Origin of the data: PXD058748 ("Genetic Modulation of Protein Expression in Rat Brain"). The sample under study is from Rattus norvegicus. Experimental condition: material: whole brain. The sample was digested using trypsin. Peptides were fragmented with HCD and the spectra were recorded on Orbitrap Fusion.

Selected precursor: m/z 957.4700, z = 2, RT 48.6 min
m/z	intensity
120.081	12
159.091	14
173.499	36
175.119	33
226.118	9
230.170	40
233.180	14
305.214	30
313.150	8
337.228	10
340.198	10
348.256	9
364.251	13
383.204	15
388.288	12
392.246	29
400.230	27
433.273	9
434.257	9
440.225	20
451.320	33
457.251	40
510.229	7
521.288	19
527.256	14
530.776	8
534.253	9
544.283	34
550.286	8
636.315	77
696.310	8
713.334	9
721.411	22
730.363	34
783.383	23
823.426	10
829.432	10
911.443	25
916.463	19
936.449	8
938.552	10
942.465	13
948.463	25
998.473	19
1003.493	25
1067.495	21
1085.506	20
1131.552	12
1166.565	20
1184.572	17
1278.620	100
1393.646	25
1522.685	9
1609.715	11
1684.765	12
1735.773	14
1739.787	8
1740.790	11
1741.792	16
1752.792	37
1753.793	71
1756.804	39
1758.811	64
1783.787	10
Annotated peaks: 175.119: y1+ | 400.230: y4+ | 457.251: y5+ | 544.283: y6+ | 730.363: y7+ | 829.432: y8+ | 916.463: y9+ | 1003.493: y10+ | 1131.552: y11+ | 1278.620: y12+ | 1393.646: y13+ | 1522.685: y14+ | 392.246: b1+ | 521.288: b2+ | 636.315: b3+ | 783.383: b4+ | 911.443: b5+ | 998.473: b6+ | 1085.506: b7+ | 1184.572: b8+ | 383.204: y4-NH3+ | 440.225: y5-NH3+ | 527.256: y6-NH3+ | 713.334: y7-NH3+ | 1067.495: b7-H2O+ | 1166.565: b8-H2O+ | 364.251: a1+ | 948.463: parent-H2O++ | 226.118: int GPA | 313.150: int SGPA | 120.081: imm F | 159.091: imm W | 305.214: whole tag
Sequence: [+304.2071]-SEDFQSSVWSGPAGR
Posterior probability: 99%
Mods: a TMTpro tag on the N-terminus
Calculated monoisotopic mass: 1912.9240 Da
Precursor mass error: +0.8 ppm
Share of listed intensity explained: 58%
Backbone bonds with an ion: 12 of 14
Protein: Elongation factor-like GTPase 1 (Efl1, A6JCK4)
Organism: Rattus norvegicus
Measured neutral mass: 1912.925 Da
Residues whose order the peaks leave open: P12-G14